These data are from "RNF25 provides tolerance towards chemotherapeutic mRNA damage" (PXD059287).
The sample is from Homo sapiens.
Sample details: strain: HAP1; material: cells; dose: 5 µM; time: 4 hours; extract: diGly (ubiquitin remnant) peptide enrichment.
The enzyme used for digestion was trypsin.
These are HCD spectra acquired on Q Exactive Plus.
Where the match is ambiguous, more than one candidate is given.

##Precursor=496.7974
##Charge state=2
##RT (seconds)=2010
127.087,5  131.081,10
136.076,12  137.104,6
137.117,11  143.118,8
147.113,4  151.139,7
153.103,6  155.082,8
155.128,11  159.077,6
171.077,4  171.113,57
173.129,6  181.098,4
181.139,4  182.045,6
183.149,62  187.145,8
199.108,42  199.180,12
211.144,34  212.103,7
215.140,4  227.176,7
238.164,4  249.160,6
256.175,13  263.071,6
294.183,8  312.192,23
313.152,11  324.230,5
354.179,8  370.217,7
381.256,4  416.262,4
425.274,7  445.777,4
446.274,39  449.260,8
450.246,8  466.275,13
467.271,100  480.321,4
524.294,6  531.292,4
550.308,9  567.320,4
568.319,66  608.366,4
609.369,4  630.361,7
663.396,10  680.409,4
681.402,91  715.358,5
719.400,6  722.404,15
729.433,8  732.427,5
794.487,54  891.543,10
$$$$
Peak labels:
y1 155.128
y2 256.175
y3 370.217
y4 467.271
y5 568.319
y6 681.402
y7 794.487
y8 891.543
y8(2+) 446.274
b2 199.108
b3 312.192
b4 425.274
y1-H2O 137.117
y2-H2O 238.164
y4-H2O 449.260
y4-NH3 450.246
y5-H2O 550.308
y6-H2O 663.396
b2-H2O 181.098
b3-H2O 294.183
a2 171.113
int. PI-CO 183.149
int. IT-CO 187.145
int. II-CO 199.180
int. PI 211.144
int. PN 212.103
int. IT 215.140
int. II 227.176
int. TPN 313.152
int. PII 324.230
Assignment: TPIITPNTK[Label:13C(6)15N(2)]
Assignment confidence: 99%
Mods: a heavy SILAC label on K9
Molecular formula: C38[13C]6H77N9[15N]2O14
Calculated monoisotopic mass: 991.5793 Da
Error: +0.9 ppm
Intensity explained: 78%
Protein: Anillin (ANLN, Q9NQW6)
Protein's organism: Homo sapiens
Order taken from the database: none